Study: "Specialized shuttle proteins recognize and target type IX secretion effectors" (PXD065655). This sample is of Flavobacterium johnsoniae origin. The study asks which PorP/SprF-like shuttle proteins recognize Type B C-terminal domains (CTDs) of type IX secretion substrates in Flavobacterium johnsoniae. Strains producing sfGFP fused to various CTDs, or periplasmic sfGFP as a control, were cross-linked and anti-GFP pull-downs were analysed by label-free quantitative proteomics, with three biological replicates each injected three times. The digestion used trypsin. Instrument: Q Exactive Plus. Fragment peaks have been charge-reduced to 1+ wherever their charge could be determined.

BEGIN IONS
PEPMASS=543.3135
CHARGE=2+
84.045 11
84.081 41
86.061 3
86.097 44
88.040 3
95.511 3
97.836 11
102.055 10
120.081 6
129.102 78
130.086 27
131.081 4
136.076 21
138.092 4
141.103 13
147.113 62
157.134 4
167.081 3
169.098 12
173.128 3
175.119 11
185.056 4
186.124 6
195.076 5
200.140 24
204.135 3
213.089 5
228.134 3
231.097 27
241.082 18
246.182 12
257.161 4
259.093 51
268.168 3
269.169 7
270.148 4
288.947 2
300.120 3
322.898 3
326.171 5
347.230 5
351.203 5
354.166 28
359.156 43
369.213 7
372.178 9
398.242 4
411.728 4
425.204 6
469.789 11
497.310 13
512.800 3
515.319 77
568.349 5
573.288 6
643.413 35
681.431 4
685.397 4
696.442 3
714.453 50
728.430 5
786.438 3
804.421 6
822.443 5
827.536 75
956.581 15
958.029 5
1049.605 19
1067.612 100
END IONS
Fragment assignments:
y(1) +K	147.113
y(2) +V	246.182
y(3) +T	347.230
y(5) +PA	515.319
y(6) +K	643.413
y(7) +A	714.453
y(8) +L	827.536
y(9) +E	956.581
b(2) +EE	259.093
b(3) +L	372.178
y(1)-H2O	129.102
y(1)-NH3	130.086
y(5)-H2O	497.310
y(7)-H2O	696.442
y(9)-H2O^2	469.789
b(2)-H2O	241.082
b(3)-H2O	354.166
b(4)-H2O	425.204
b(6)-NH3^2	326.171
b(8)-H2O	822.443
a(1)	102.055
a(2)	231.097
int. PA-CO	141.103
int. PA	169.098
int. AK	200.140
int. PATV	369.213
int. KPAT	398.242
E-H2O immonium	84.045
K-NH3 immonium	84.081
L/I immonium	86.097
Peptide call: EELAKPATVK, firm
Modifications: none
Theoretical neutral mass: 1084.6128 Da
Bond coverage: 8 of 9
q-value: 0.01
Source protein: Tetratricopeptide repeat-containing protein (SAMN05444388_1117, A0A1M5T6F1)
Protein positions: 501-510
Order not fixed by the main ion series: P6-A7